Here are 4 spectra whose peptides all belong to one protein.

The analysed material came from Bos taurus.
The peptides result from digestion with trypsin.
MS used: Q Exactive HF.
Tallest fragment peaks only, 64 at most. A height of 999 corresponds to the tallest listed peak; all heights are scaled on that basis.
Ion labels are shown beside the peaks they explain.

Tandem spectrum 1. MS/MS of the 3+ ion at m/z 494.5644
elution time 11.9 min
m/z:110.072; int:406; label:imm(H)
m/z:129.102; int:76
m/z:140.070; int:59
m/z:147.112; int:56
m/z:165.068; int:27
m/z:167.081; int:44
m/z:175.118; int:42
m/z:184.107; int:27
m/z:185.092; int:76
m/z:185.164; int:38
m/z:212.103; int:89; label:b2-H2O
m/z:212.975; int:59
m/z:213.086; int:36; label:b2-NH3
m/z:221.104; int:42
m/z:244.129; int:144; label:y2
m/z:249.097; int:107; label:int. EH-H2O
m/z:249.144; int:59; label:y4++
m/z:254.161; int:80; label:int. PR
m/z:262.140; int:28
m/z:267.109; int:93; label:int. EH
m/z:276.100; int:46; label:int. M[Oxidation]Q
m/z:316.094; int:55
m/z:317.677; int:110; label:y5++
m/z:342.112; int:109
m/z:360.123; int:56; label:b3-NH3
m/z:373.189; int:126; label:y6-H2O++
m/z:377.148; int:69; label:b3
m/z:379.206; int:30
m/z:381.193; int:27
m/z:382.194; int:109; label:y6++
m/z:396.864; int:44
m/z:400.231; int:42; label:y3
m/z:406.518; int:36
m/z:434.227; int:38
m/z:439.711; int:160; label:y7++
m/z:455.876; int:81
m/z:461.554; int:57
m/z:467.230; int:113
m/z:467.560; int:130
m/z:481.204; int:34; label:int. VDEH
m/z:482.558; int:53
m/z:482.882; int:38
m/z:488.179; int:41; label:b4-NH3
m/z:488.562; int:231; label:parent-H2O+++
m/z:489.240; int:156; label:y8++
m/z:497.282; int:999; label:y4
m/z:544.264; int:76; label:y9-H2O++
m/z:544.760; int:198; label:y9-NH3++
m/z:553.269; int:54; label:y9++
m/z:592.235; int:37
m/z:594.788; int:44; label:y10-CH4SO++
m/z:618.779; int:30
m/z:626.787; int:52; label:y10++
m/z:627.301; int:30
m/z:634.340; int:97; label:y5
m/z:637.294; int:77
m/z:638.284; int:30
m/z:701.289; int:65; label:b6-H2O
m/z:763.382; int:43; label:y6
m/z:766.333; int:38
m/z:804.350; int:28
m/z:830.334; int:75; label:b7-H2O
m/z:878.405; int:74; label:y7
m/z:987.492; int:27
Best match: QTM[Oxidation]QVDEHPRPQ (0.99)

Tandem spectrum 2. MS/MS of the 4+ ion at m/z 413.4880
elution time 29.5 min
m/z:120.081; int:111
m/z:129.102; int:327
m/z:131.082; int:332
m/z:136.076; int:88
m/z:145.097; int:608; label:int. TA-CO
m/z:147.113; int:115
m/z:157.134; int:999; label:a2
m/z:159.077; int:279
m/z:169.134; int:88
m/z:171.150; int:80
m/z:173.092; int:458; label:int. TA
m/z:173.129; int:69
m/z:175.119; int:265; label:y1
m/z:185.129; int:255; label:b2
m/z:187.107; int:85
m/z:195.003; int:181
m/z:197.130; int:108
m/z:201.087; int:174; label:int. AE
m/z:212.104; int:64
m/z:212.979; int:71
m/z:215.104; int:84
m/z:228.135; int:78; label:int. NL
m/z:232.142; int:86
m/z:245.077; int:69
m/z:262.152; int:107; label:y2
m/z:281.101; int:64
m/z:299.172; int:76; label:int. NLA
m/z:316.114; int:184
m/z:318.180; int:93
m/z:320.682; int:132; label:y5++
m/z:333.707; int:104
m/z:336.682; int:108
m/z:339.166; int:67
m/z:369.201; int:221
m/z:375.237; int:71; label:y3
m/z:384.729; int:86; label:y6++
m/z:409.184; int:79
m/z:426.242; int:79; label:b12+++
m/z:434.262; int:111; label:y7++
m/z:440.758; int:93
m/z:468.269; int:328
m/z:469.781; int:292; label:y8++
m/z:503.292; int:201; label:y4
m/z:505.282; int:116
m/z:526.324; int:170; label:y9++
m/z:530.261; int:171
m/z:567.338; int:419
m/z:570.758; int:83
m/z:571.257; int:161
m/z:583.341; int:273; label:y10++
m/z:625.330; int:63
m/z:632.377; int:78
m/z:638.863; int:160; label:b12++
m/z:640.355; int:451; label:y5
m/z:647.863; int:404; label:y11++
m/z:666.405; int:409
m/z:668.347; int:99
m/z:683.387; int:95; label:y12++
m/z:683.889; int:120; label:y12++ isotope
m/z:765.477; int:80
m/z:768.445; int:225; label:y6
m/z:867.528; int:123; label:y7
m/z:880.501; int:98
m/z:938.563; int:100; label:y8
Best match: AITAENLAVKHQISR (0.99)

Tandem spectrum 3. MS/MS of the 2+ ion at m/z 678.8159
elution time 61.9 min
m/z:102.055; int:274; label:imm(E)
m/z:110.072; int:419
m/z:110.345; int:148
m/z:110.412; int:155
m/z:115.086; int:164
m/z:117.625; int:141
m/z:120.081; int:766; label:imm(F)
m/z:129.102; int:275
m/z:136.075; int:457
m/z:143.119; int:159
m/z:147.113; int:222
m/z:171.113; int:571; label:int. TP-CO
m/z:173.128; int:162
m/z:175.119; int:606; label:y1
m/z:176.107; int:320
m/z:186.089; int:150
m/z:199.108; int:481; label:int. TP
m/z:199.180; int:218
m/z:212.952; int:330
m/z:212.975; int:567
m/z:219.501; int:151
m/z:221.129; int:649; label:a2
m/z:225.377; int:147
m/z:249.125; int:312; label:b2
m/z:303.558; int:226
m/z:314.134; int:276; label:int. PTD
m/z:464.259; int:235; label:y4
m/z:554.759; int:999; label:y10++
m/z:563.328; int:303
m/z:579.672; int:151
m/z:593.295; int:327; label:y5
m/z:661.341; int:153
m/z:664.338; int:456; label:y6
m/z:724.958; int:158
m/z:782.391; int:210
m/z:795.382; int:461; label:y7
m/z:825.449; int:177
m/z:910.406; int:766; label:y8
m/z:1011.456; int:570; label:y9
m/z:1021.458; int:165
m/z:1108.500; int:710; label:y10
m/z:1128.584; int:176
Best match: FTPTDMAEFAAR (0.99)

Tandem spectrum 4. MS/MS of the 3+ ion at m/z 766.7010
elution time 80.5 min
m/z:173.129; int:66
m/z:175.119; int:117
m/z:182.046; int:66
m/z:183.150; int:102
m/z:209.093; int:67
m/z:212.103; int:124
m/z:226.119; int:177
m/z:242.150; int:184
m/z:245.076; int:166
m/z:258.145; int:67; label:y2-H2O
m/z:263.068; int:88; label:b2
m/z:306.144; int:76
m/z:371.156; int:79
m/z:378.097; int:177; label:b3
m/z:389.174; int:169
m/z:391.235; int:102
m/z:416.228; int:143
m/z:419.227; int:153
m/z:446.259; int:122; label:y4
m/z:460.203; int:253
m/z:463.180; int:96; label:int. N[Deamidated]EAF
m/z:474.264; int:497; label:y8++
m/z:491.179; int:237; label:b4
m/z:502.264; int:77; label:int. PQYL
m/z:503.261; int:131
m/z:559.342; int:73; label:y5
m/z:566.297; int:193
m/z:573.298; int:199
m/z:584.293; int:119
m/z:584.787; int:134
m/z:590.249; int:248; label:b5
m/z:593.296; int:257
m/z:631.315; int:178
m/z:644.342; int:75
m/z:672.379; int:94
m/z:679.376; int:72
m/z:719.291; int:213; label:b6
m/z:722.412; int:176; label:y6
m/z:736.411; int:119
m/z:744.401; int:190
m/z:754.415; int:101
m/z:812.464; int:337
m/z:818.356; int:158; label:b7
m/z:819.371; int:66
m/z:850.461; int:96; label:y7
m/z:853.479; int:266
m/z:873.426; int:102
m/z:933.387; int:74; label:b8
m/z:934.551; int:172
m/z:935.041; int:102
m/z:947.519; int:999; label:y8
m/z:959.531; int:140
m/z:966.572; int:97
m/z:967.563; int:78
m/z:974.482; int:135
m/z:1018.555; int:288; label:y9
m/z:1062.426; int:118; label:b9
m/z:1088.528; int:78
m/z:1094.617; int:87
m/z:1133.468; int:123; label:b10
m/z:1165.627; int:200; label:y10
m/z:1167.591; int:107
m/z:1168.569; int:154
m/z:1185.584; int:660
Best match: DM[Oxidation]DLVEVN[Deamidated]EAFAPQYLAVEK (0.98)

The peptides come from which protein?
3-ketoacyl-CoA thiolase, mitochondrial (ACAA2, Q3T0R7).

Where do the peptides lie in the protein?
FTPTDMAEFAAR (27-38), AITAENLAVKHQISR (162-176), QTMQVDEHPRPQ (215-226), DMDLVEVNEAFAPQYLAVEK (313-332).

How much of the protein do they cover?
The protein has 397 residues and they cover 59 of them (15%).